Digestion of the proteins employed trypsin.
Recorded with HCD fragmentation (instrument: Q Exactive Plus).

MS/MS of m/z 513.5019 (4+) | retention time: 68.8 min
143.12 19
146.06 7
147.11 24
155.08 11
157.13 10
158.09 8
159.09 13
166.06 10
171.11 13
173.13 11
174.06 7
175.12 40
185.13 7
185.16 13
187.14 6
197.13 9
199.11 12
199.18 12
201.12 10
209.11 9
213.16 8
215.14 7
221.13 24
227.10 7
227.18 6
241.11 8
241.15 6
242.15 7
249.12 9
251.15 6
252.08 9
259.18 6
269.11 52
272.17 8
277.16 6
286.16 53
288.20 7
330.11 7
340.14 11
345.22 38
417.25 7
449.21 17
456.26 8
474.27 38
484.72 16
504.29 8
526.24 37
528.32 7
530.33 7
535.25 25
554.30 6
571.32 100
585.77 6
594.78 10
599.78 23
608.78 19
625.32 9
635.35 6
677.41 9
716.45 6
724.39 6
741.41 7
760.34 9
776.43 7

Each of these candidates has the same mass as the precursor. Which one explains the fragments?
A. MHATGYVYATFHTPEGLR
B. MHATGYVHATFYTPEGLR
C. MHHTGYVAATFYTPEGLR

B: MHATGYVHATFYTPEGLR. b and y ions matched: 9 for A, 13 for B and 11 for C.

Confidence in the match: confident
Labelled peaks: y5 571.32, y5^2 286.16, b2 269.11, y1 175.12, y4 474.27, y3 345.22, b10-H2O^2 526.24, b10^2 535.25, internal TF-CO 221.13, b11-H2O^2 599.78, b11^2 608.78, internal GL-CO 143.12, b8^2 449.21, b9^2 484.72, internal GL 171.11, internal TP 199.11, b3 340.14, internal TF 249.12, internal HA 209.11, b7 760.34, a2 241.11, y1-NH3 158.09, y4-H2O 456.26, internal PE 227.10, y2 288.20, y5-H2O^2 277.16, y5-NH3 554.30